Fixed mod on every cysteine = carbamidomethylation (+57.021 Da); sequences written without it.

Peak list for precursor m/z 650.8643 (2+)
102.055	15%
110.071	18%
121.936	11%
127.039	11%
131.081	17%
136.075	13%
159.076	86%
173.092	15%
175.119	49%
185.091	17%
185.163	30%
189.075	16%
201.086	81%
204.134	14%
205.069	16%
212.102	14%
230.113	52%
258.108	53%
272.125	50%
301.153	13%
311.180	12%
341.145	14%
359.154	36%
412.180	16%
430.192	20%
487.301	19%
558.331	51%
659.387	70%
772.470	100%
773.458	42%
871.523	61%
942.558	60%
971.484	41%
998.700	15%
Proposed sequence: SAAEAVLTAQLAR (firm, 99%)
Explained intensity: 72%
Bond coverage: 9 of 12
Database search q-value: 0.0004
Precursor neutral mass: 1299.714 Da
Residues the ladder does not order: S1-A2, Q10-A12
Fragment matches:
* 102.055 = imm E
* 131.081 = a2
* 159.076 = b2
* 173.092 = internal TA
* 175.119 = y1
* 201.086 = internal AE
* 212.102 = b3-18
* 230.113 = b3
* 272.125 = internal AAE
* 341.145 = b4-18
* 359.154 = b4
* 412.180 = b5-18
* 430.192 = b5
* 487.301 = y4
* 558.331 = y5
* 659.387 = y6
* 772.470 = y7
* 871.523 = y8
* 942.558 = y9

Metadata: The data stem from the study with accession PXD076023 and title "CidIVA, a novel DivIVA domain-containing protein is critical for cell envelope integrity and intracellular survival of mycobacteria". Sample details: organism: Mycobacterium smegmatis; material: cell lysate immunoprecipitate; treatment: anti-FLAG pull-down; time: 12 h growth. Proteolytic enzyme: trypsin. The instrument in this experiment was orbitrap; ions were fragmented by HCD.